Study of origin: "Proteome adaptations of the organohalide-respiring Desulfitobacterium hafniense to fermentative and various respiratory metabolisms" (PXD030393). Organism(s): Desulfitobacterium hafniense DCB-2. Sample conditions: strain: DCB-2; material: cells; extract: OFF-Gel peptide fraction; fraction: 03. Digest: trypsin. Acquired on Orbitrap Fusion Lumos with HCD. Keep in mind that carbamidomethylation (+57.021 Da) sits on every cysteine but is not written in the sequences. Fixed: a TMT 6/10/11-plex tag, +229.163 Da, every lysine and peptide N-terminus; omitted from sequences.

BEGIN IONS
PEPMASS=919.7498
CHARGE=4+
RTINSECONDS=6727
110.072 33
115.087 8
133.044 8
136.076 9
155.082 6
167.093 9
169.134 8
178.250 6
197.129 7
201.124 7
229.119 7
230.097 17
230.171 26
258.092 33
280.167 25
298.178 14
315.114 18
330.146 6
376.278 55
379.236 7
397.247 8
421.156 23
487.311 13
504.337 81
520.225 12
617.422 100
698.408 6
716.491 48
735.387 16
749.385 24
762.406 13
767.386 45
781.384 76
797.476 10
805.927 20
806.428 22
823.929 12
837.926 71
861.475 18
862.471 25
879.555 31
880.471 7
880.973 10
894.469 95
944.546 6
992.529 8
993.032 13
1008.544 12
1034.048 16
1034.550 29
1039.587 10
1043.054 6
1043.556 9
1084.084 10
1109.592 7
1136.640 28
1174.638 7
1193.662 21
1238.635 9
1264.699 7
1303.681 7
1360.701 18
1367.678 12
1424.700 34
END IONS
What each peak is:
376.278 y1
504.337 y2
617.422 y3
716.491 y4
879.555 y5
1039.587 y6
1136.640 y7
1193.662 y8
1264.699 y9
762.406 b5
861.475 b6
1008.544 b7
1109.592 b8
1238.635 b9
1367.678 b10
1424.700 b11
781.384 b12(2+)
837.926 b13(2+)
894.469 b14(2+)
992.529 b16(2+)
1043.054 b17(2+)
487.311 y2-NH3
698.408 b5-CH4SO
797.476 b6-CH4SO
944.546 b7-CH4SO
1174.638 b9-CH4SO
1303.681 b10-CH4SO
1360.701 b11-CH4SO
1034.048 b17-H2O(2+)
1034.550 b17-NH3(2+)
1084.084 b18-NH3(2+)
155.082 internal GP
169.134 internal PV-CO
197.129 internal PV
201.124 internal VT
229.119 internal VE
230.097 internal PC-CO
258.092 internal PC
280.167 internal PVT-H2O
298.178 internal PVT
315.114 internal GPC
397.247 internal PVTV
421.156 internal PCY
520.225 internal PCYV
110.072 imm(H)
133.044 imm(C(cam))
136.076 imm(Y)
230.171 cleaved tag
993.032 b16(2+) isotope
1043.556 b17(2+) isotope
Putative peptide: VGM(+15.99)TQVFTEEGHLIPVTVVEAGPCYVIQK
P(correct): 99%
Chemical formula: C160[13C]8H269N37[15N]2O48S2
Calculated mass: 3674.9458 Da
Precursor error: +6.6 ppm
Explained intensity: 84%
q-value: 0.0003
Stretches of unproven order: V1-Q5, P15-V16, V18-E20